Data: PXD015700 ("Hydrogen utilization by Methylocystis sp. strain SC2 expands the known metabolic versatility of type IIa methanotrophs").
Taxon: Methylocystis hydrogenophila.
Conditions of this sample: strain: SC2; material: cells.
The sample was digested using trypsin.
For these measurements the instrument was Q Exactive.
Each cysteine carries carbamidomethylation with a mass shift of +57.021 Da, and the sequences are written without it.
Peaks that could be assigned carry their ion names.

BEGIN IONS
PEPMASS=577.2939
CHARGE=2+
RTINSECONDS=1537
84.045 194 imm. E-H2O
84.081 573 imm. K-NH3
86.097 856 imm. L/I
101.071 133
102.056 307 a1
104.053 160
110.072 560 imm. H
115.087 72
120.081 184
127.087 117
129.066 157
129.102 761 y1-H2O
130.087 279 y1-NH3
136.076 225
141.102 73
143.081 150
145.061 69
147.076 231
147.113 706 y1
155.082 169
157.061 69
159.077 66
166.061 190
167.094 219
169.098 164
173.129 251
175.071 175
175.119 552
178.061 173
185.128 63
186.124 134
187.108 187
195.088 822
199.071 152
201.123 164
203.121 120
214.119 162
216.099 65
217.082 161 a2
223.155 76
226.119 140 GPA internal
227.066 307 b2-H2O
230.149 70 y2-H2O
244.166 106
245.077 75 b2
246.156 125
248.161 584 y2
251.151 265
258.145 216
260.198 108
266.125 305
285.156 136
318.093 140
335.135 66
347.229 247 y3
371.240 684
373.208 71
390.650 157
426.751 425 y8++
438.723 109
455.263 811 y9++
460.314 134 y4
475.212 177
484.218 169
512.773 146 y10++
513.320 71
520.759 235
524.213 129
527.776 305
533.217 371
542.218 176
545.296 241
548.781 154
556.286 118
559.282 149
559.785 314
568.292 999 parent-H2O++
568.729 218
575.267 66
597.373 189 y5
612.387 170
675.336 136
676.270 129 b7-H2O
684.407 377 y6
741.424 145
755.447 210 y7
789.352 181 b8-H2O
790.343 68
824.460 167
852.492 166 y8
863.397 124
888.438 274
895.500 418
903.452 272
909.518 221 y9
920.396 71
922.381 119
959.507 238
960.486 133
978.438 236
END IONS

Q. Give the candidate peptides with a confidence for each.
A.
* EDGPASHLVTK, 99%

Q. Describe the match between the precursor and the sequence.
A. Using the theoretical m/z of 577.2960, one obtains an error of -3.7 ppm.

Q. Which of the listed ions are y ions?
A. y1, y2, y3, y4, y5, y6, y7, y8, y9 and y10.